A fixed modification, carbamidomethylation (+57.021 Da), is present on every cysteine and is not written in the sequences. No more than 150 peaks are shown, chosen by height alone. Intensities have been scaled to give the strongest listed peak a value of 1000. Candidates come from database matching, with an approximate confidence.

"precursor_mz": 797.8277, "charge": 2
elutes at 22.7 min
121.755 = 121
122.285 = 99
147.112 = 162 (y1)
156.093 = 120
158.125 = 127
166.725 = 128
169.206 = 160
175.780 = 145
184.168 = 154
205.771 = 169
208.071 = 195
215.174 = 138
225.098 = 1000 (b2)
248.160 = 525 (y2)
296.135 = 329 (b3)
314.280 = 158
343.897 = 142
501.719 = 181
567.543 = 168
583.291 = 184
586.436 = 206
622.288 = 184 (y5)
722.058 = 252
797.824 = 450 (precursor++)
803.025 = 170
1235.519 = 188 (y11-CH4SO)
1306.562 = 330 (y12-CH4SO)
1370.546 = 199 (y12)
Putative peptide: SHANM(ox)EATDCVDTK
Conf.: 0.90
Also possible: none
PTMs: oxidation on M5
Elemental formula: C61H99N19O27S2
Precursor error: +0.6 ppm
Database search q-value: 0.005
Order taken from the database: S1-H2, N4-D9, C10-D12

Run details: Cleavage enzyme: trypsin. What were the spectra measured on? Orbitrap Fusion.